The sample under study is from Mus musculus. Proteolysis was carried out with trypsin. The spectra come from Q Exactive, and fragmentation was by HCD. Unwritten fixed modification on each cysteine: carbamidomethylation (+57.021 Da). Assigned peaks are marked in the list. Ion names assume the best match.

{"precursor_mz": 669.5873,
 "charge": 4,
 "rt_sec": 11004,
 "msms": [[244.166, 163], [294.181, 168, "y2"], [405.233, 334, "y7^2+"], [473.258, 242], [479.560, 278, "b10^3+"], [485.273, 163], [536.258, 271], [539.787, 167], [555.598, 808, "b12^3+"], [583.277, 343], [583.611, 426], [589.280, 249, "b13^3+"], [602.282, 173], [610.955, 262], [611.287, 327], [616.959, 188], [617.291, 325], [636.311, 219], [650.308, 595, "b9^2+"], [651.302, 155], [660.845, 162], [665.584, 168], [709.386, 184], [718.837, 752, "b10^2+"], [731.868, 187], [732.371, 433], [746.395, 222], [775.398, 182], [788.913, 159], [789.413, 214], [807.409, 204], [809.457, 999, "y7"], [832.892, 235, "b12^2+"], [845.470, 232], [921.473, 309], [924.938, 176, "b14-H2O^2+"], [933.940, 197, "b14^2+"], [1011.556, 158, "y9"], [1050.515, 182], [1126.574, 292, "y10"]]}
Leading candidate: RWCERPEWVHLDTTPFASLFK [fairly high, 90%]
Mods: only the fixed ones | Calculated mass: 2674.3115 Da | Error: +3.2 ppm | Explained intensity: 46% | Backbone bonds with an ion: 7 of 20 | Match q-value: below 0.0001 | Taxon: Mus musculus